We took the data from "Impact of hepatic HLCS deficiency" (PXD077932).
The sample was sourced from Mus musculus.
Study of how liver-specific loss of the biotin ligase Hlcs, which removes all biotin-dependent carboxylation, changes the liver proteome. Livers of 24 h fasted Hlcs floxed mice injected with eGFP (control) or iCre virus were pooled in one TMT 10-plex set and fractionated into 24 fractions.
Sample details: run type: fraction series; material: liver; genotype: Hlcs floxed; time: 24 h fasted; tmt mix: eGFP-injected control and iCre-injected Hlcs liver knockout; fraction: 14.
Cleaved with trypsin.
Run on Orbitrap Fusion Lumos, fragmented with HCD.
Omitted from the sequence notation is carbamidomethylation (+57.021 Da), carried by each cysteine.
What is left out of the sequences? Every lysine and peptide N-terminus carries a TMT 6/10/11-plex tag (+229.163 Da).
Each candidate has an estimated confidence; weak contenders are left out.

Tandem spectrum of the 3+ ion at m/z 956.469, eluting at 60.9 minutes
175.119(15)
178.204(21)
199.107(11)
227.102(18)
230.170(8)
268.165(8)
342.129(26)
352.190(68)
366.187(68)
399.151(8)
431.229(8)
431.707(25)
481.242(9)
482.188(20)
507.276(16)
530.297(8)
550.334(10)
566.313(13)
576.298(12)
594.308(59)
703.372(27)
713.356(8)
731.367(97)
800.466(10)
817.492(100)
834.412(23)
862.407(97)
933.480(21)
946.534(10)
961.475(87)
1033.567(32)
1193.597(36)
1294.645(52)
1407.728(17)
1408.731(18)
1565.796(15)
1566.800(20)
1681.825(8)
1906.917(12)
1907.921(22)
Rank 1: YNSHMVPEDGTLTCSEPGIYVLR
Assignment confidence: 0.99
Modifications: only the fixed ones; Calculated monoisotopic mass: 2866.3833 Da; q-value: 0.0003; From protein: SEC14-like protein 2 (Sec14l2, Q99J08); Residues: 342-364; Measured neutral mass: 2866.385 Da; Residues whose order the peaks leave open: Y1-N2, P7-D9, G10-T11, P17-I19, Y20-L22
Fragment ions:
175.119(15) y1
178.204(21) n/a
199.107(11) internal PE-CO
227.102(18) internal PE
230.170(8) tag ion
268.165(8) internal PGI
342.129(26) internal PED
352.190(68) n/a
366.187(68) b4^2
399.151(8) internal PEDG
431.229(8) internal PGIY
431.707(25) b5^2
481.242(9) b6^2
482.188(20) n/a
507.276(16) b2
530.297(8) internal PGIYV
550.334(10) y4
566.313(13) a3
576.298(12) b3-H2O
594.308(59) b3
703.372(27) a4
713.356(8) b4-H2O
731.367(97) b4
800.466(10) y7-NH3
817.492(100) y7
834.412(23) a5
862.407(97) b5
933.480(21) a6
946.534(10) y8
961.475(87) b6
1033.567(32) y9
1193.597(36) y10
1294.645(52) y11
1407.728(17) y12
1408.731(18) y12 M+1
1565.796(15) y14
1566.800(20) y14 M+1
1681.825(8) n/a
1906.917(12) y17
1907.921(22) y17 M+1